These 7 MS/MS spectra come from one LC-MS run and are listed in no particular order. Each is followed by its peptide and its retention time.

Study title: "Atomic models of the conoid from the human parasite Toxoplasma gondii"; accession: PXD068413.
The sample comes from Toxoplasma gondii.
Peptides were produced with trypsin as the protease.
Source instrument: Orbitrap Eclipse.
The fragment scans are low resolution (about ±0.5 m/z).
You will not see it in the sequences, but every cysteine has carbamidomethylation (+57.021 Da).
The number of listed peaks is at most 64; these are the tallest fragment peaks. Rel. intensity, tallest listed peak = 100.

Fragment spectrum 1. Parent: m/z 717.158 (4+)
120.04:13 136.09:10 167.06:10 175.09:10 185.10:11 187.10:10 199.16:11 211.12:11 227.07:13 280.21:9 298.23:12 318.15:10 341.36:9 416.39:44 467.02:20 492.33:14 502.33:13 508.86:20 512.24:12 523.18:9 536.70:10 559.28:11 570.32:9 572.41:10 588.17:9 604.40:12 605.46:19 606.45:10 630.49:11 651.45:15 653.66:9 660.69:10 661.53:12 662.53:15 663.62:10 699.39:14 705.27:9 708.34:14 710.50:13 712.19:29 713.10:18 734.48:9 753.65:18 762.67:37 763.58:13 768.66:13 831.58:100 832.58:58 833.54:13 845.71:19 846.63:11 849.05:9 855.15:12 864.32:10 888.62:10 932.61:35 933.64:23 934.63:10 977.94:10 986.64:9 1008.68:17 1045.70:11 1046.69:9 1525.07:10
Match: LAM(ox)AVAQQRPLGAVTPSLITPELIFGR
Confidence: high, 99%
Fragment annotation:
175.09	y1
492.33	y4
605.46	y5
734.48	y6
831.58	y7
416.39	y7^2
932.61	y8
467.02	y8^2
1045.70	y9
185.10	b2
502.33	b5
662.53	b13^2
712.19	b14^2
762.67	b15^2
653.66	b13-18^2
753.65	b15-18^2
845.71	b17-18^2 or y24^3
120.04	immonium F
606.45	y5 isotope
832.58	y7 isotope
933.64	y8 isotope
1046.69	y9 isotope
RT: 95.8 min

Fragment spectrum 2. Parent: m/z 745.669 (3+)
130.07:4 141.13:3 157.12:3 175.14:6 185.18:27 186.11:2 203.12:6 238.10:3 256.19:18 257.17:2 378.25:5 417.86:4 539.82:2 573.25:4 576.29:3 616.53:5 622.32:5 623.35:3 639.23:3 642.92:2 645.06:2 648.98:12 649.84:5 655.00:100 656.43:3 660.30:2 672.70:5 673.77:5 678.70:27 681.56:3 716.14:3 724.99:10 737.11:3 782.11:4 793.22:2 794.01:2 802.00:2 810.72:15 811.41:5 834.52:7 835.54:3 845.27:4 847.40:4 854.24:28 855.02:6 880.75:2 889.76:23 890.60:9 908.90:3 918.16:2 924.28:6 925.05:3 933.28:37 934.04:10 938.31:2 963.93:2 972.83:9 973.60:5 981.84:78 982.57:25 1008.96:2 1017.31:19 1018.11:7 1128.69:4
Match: TTAPSASGNSTSSHDQRGDGSSK
Confidence: high, 99%
Fragment annotation:
378.25	y4
834.52	y8
681.56	y13^2
724.99	y14^2
782.11	y15^2
810.72	y16^2
854.24	y17^2
889.76	y18^2
933.28	y19^2
981.84	y20^2
655.00	y20^3
1017.31	y21^2
678.70	y21^3
203.12	b2
185.18	b2-18
256.19	b3-18
175.14	a2
972.83	y20-18^2 or y20-17^2
835.54	y8 isotope
RT: 10.6 min

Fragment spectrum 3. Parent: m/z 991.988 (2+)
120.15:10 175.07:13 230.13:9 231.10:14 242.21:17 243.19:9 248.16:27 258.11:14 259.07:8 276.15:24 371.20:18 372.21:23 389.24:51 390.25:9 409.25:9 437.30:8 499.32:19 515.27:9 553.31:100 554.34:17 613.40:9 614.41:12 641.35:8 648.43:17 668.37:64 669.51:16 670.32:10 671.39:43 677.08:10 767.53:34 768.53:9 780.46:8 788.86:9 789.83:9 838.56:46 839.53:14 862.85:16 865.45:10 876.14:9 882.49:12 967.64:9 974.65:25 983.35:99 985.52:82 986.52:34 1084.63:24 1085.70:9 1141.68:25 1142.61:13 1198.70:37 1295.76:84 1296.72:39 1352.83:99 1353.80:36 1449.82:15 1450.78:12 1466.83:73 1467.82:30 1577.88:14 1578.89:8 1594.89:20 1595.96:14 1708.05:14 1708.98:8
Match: QFLQNGPGGVFAVDGSSFR
Confidence: high, 99%
Fragment annotation:
409.25	y3
553.31	y5
668.37	y6
767.53	y7
838.56	y8
985.52	y9
1084.63	y10
1141.68	y11
1198.70	y12
1295.76	y13
648.43	y13^2
1352.83	y14
677.08	y14^2
1466.83	y15
1594.89	y16
1708.05	y17
276.15	b2
389.24	b3
967.64	y9-18
1449.82	y15-17
1577.88	y16-17
258.11	b2-18
371.20	b3-18
372.21	b3-17
499.32	b4-18
613.40	b5-18
614.41	b5-17
671.39	b6-17
882.49	b9-17
248.16	a2
983.35	prec-18^2
120.15	immonium F
390.25	b3 isotope
554.34	y5 isotope
669.51	y6 isotope
839.53	y8 isotope
986.52	y9 isotope
1085.70	y10 isotope
1142.61	y11 isotope
1296.72	y13 isotope
1353.80	y14 isotope
1450.78	y15-17 isotope
1467.82	y15 isotope
1578.89	y16-17 isotope
1595.96	y16 isotope
1708.98	y17 isotope
RT: 81.7 min

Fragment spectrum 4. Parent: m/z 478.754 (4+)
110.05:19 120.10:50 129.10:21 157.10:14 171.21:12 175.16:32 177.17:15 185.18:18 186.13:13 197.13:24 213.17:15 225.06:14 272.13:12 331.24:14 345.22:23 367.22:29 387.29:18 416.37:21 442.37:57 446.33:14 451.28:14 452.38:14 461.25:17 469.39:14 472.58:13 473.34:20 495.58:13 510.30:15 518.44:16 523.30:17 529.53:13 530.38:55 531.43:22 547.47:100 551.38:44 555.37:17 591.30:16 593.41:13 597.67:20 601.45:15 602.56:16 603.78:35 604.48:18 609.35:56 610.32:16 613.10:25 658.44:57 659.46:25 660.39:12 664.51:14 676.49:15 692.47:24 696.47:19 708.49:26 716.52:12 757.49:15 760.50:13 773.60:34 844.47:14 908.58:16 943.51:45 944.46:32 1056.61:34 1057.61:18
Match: VIDHEYDAIVVGAGGAGLR
Confidence: high, 99%
Fragment annotation:
175.16	y1
345.22	y3
416.37	y4
473.34	y5
530.38	y6
601.45	y7
658.44	y8
213.17	b2
943.51	b8
472.58	b8^2
1056.61	b9
185.18	a2
844.47	a7
757.49	y9 or b6
110.05	immonium H
531.43	y6 isotope
659.46	y8 isotope
944.46	b8 isotope
1057.61	b9 isotope
RT: 64.0 min

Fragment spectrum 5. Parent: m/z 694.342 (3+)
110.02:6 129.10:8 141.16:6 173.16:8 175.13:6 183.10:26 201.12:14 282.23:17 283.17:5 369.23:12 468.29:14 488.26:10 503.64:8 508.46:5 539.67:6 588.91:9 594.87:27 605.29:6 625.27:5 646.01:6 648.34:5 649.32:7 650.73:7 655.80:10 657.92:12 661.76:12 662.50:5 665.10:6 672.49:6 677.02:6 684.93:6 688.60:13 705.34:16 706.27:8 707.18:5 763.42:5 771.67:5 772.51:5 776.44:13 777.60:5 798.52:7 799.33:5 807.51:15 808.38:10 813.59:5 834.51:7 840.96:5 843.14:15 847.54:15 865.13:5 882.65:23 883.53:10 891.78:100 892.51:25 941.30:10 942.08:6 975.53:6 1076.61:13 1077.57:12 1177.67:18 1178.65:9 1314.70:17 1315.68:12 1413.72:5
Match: VTVPAAEVHTTQAAGCPSER
Confidence: high, 99%
Fragment annotation:
175.13	y1
488.26	y4
648.34	y5
705.34	y6
776.44	y7
847.54	y8
975.53	y9
1076.61	y10
1177.67	y11
1314.70	y12
657.92	y12^2
1413.72	y13
807.51	y15^2
843.14	y16^2
891.78	y17^2
594.87	y17^3
941.30	y18^2
661.76	y19^3
201.12	b2
468.29	b5
503.64	b10^2
798.52	y15-18^2
882.65	y17-18^2
183.10	b2-18
282.23	b3-18
173.16	a2
688.60	prec-18^3
110.02	immonium H
706.27	y6 isotope
777.60	y7 isotope
1178.65	y11 isotope
1315.68	y12 isotope
RT: 31.4 min

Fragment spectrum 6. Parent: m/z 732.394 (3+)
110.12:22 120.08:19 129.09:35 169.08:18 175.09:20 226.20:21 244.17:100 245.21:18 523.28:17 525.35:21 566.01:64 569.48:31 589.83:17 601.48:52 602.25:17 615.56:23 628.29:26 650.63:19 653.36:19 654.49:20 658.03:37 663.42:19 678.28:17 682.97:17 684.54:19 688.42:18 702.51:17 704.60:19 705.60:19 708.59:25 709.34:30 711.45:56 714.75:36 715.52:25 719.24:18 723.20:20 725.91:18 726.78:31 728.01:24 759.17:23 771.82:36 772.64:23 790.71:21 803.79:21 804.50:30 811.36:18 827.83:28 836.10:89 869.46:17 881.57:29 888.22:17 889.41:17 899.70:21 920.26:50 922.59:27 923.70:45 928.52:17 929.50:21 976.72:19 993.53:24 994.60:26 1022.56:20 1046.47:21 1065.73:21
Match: APAM(ox)HELGGIHALNLEPALPK
Confidence: high, 99%
Fragment annotation:
244.17	y2
525.35	y5
654.49	y6
881.57	y8
994.60	y9
1065.73	y10
169.08	b2
653.36	b6
993.53	b10
566.01	b11^2
601.48	b12^2
658.03	b13^2
714.75	b14^2
836.10	b16^2
920.26	b18^2
976.72	b19^2
129.09	y1-18
226.20	y2-18
771.82	b15^2 or y15^2
726.78	prec-18^3
110.12	immonium H
RT: 63.6 min

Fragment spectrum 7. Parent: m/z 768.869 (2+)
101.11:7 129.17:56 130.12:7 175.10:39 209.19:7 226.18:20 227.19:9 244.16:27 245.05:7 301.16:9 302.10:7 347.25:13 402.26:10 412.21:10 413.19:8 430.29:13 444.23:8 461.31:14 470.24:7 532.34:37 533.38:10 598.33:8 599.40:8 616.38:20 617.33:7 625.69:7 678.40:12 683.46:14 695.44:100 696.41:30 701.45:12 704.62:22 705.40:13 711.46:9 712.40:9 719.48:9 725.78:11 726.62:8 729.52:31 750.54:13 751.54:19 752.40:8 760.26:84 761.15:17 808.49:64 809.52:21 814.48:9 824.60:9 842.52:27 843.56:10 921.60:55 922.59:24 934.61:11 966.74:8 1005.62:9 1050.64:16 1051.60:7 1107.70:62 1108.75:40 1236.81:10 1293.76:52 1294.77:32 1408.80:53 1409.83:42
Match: KDGEGELIYANGDR
Confidence: high, 99%
Fragment annotation:
175.10	y1
347.25	y3
461.31	y4
532.34	y5
695.44	y6
808.49	y7
921.60	y8
1050.64	y9
1107.70	y10
1236.81	y11
1293.76	y12
1408.80	y13
244.16	b2
301.16	b3
430.29	b4
616.38	b6
729.52	b7
842.52	b8
1005.62	b9
444.23	y4-17
678.40	y6-17
226.18	b2-18
412.21	b4-18
470.24	b5-17
598.33	b6-18
599.40	b6-17
711.46	b7-18
712.40	b7-17
824.60	b8-18
101.11	a1
402.26	a4
701.45	a7
760.26	prec-18^2
533.38	y5 isotope
617.33	b6 isotope
696.41	y6 isotope
809.52	y7 isotope
843.56	b8 isotope
922.59	y8 isotope
1051.60	y9 isotope
1108.75	y10 isotope
1294.77	y12 isotope
1409.83	y13 isotope
RT: 26.1 min